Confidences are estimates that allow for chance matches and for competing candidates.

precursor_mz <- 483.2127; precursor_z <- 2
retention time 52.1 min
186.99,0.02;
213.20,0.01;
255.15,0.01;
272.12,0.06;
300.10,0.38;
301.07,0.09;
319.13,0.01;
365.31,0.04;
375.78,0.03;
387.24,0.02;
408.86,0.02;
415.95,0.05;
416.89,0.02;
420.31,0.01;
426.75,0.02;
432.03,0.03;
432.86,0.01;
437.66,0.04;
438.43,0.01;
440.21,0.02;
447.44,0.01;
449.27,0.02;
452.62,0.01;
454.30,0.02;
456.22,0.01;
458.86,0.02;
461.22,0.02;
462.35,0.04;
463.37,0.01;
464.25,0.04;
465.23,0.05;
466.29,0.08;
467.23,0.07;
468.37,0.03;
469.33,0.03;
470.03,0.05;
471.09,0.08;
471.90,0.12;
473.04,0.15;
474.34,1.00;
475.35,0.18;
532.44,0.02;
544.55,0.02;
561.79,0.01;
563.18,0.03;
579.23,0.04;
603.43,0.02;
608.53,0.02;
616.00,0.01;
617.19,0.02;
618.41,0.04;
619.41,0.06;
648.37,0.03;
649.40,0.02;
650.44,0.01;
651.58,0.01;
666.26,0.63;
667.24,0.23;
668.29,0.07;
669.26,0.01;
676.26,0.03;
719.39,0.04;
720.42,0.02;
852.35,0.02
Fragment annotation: y3 +EHM at 415.95, y4 +Y at 579.23, y5 +S at 666.26, y6 +W at 852.35, b2 +LW at 300.10, b3 +S at 387.24, a2 at 272.12, p-H2O 2+ at 474.34, y3 isotope at 416.89, y5 isotope at 667.24
Possible sequences:
- LWSYEHM, probability 0.95
Modifications: none | Elemental formula: C45H60N10O12S | Calculated monoisotopic mass: 964.4113 Da | Matched intensity: 56% | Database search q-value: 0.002 | Neutral mass: 964.411 Da | Cleavage: one end was not made by the enzyme

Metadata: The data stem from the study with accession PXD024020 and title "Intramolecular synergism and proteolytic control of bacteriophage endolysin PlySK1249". Species listed for the study: Streptococcus agalactiae FSL S3-026 and Streptococcus dysgalactiae subsp. equisimilis SK1249. Proteolysis: trypsin. Low-resolution MS/MS; allow 0.5 m/z on fragment masses.